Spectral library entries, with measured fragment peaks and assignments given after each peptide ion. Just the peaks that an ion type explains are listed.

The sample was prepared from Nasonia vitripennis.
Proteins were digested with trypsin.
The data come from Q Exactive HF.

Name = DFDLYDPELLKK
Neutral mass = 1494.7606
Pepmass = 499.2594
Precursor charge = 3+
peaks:
120.0809: 73% <immonium F>
129.1020: 63% <y1-H2O>
130.0861: 14% <y1-NH3>
136.0756: 55% <immonium Y>
147.1121: 26% <y1>
235.1068: 100% <a2>
263.1010: 17% <b2>
275.2045: 5% <y2>
340.1857: 14% <internal PEL>
364.2365: 16% <y6(2+)>
378.1279: 16% <b3>
501.3689: 5% <y4>
727.4666: 41% <y6>
842.4861: 16% <y7>
Conf.: 0.99

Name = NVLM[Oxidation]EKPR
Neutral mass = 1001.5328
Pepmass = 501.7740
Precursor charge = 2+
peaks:
70.0657: 31% <immonium P>
72.0814: 20% <immonium V>
84.0813: 26% <immonium K-NH3>
86.0970: 42% <immonium L/I>
87.0555: 5% <a1>
102.0554: 5% <immonium E>
175.1186: 22% <y1>
186.1237: 100% <a2>
214.1185: 51% <b2>
272.1713: 27% <y2>
327.2017: 8% <b3>
395.2164: 23% <y6(2+)>
400.2652: 5% <y3>
469.7738: 5% <prec-CH4SO(2+)>
493.2637: 8% <prec-NH3(2+)>
529.3086: 10% <y4>
612.3474: 21% <y5-CH4SO>
676.3457: 27% <y5>
725.4252: 40% <y6-CH4SO>
789.4291: 39% <y6>
Conf.: 0.99

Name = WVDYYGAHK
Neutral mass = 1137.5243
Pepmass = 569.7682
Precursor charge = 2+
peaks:
84.0812: 45% <immonium K-NH3>
110.0713: 65% <immonium H>
129.1020: 100% <y1-H2O>
130.0861: 23% <y1-NH3>
136.0754: 39% <immonium Y>
147.1124: 44% <y1>
159.0911: 61% <immonium W>
258.1598: 78% <a2>
266.1602: 10% <y2-H2O>
284.1698: 20% <y2>
286.1539: 10% <b2>
384.1522: 8% <internal YYG>
412.2281: 12% <y4>
561.2483: 12% <prec-NH3(2+)>
575.2952: 9% <y5>
738.3532: 16% <y6>
853.3801: 60% <y7>
952.4471: 17% <y8>
Conf.: 0.99

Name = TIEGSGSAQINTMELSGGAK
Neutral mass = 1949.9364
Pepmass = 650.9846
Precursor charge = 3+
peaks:
147.1124: 24% <y1>
187.1437: 100% <a2>
201.1231: 11% <y2-NH3>
215.1386: 39% <b2>
258.1437: 14% <y3-NH3>
275.1705: 12% <y3>
332.1948: 10% <y4>
419.2242: 20% <y5>
532.3078: 18% <y6>
661.3521: 33% <y7>
792.3922: 23% <y8>
831.3798: 10% <b9>
893.4373: 24% <y9>
1007.4820: 34% <y10>
1120.5623: 12% <y11>
Conf.: 0.99